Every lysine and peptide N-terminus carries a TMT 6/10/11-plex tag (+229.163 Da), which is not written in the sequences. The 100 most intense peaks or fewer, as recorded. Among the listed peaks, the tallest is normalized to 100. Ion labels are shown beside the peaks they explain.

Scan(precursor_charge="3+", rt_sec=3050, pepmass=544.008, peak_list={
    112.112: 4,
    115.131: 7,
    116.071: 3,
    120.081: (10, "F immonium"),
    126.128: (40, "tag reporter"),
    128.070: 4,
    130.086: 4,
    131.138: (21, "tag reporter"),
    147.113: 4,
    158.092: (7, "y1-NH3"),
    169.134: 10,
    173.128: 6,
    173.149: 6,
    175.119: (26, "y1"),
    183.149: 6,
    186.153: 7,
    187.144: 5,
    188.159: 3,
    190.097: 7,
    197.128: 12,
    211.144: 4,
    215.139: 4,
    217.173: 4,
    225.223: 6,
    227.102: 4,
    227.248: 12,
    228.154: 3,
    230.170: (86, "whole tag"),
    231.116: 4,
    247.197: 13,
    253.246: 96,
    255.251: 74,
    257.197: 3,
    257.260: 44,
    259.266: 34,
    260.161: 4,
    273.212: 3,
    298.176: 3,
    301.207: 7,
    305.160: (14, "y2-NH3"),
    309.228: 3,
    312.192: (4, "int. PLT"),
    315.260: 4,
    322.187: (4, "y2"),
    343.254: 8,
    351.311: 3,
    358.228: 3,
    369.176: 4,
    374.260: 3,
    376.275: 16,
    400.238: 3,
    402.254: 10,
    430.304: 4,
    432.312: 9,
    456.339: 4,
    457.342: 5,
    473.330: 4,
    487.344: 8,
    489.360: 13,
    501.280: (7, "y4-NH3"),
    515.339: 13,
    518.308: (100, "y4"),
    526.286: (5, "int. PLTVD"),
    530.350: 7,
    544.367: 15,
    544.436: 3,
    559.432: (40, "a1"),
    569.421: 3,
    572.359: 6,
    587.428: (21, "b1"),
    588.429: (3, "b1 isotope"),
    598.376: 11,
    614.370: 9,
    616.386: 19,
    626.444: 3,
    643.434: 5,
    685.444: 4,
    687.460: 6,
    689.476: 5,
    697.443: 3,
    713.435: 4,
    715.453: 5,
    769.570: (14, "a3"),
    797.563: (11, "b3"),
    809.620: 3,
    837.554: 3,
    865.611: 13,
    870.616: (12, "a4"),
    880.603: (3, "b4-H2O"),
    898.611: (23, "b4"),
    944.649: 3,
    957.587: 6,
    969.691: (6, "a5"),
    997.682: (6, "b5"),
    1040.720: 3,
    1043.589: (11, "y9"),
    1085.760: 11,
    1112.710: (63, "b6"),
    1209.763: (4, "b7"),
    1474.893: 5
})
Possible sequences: {"KPLTVDPVFR": "99%"}
Chemical formula: C71[13C]8H130N16[15N]2O18 | Neutral mass: 1629.002 Da

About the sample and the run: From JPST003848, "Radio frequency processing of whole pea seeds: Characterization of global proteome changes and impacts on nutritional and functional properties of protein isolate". The sample analysed here came from Lathyrus oleraceus subsp. oleraceus. Recorded for this sample: material: seed protein isolate. Digestion protease: trypsin. Recorded on Q Exactive.